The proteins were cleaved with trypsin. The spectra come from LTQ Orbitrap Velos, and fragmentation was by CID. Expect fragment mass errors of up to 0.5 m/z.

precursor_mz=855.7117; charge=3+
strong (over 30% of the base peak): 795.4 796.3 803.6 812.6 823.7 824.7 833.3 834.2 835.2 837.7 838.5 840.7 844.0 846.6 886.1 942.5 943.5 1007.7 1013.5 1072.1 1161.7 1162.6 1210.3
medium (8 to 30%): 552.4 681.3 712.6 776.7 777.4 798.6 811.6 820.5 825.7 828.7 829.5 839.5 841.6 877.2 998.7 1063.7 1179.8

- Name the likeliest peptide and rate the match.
  EILEEEHLSVDEEAFNEEM[+15.9949]EK
Match probability: 0.99

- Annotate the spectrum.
  y4 (552.4); y5 (681.3); b12++ (712.6); y6 (795.4); b14++ (812.6); b15-H2O++ (877.2); b15++ (886.1); y7 (942.5); y7 isotope (943.5); b17-H2O++ (998.7); b17++ (1007.7); y8 (1013.5); b18++ (1072.1); b10 (1179.8); b20++ (1210.3)

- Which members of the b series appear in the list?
  b10, b12, b14, b15, b17, b18 and b20.

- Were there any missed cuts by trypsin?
  No missed cleavages.

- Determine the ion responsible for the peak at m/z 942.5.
  That peak, m/z 942.5, is y7: the last 7 residues (FNEEMEK), charge 1+.

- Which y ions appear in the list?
  y4, y5, y6, y7 and y8.